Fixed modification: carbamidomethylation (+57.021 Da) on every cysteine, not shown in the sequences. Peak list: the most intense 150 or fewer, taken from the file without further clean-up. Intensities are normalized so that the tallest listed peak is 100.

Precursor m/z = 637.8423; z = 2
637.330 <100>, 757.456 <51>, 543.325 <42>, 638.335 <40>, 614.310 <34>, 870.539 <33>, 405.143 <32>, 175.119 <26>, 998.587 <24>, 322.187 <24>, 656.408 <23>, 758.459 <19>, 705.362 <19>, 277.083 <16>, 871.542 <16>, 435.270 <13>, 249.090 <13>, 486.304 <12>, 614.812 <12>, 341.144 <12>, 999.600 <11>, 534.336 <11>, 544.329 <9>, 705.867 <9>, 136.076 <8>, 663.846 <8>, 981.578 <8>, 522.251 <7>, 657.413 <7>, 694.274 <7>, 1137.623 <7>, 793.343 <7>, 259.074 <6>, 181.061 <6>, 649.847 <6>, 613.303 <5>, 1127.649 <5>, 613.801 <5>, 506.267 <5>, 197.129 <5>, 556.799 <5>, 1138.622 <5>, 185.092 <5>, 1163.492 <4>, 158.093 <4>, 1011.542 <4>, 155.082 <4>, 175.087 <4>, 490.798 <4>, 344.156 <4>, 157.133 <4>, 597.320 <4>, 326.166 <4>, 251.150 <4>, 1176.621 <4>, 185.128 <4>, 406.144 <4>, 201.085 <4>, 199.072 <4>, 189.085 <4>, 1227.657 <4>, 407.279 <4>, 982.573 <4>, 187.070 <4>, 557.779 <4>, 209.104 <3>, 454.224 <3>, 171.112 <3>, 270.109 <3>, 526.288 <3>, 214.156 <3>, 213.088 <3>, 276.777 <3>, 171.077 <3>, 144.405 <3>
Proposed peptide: M(+15.99)EQLTLGPLTR
Probability: 99%
Alternative assignments: -
Calculated mass: 1273.6700 Da | Share of listed intensity explained: 43% | Bond coverage: 8 of 10 | Observed mass: 1273.670 Da | Order not shown by the fragments: P8-T10
Marked peaks: y7 757.46, y5 543.33, y8 870.54, b3 405.14, y1 175.12, y6 656.41, y7 iso1 758.46, b2 277.08, y8 iso1 871.54, a2 249.09, y4 486.30, b3-CH4SO 341.14, y5 iso1 544.33, y9-NH3 981.58, y6 iso1 657.41, b2-H2O 259.07, y10 1127.65, y1-NH3 158.09, int. GP 155.08, y9-H2O++ 490.80, b3 iso1 406.14, y9-NH3 iso1 982.57, int. LG 171.11, b2-CH4SO 213.09

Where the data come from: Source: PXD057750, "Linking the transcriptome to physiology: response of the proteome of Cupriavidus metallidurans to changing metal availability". Species of origin: Cupriavidus metallidurans CH34. Sample details: medium: Tris-buffered mineral salt medium with sodium gluconate. Peptides were generated by digestion with trypsin. The spectra come from Orbitrap Exploris 480, and fragmentation was by HCD.